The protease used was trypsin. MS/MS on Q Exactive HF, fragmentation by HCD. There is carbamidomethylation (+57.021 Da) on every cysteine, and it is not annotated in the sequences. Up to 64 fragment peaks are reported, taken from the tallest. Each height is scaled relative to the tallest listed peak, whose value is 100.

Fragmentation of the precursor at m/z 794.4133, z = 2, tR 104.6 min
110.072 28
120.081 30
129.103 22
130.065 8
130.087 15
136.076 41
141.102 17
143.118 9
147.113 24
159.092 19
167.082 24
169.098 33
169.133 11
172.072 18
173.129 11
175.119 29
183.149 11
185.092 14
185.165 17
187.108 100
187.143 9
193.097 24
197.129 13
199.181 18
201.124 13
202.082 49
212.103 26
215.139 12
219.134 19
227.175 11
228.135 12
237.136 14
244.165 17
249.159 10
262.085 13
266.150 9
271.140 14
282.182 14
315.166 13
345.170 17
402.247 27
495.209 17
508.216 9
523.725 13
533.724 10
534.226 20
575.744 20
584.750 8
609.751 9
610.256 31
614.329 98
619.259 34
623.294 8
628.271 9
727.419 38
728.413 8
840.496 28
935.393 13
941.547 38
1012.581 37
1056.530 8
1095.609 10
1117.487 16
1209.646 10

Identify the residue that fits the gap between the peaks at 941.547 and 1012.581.
The peaks are 71.034 apart, matching alanine (A) with residue mass 71.037.

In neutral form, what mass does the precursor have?
1586.812 Da, the result of (m/z minus 1.00728) times 2.

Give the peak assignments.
[(175.12, "y1 +R"), (402.25, "y3 +NI"), (614.33, "y5 +PD"), (727.42, "y6 +I"), (840.50, "y7 +I"), (941.55, "y8 +T"), (1012.58, "y9 +A"), (202.08, "b2 +SN"), (315.17, "b3 +L")]

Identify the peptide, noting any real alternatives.
SNLNM[+15.9949]ATIIPDNIR (0.99)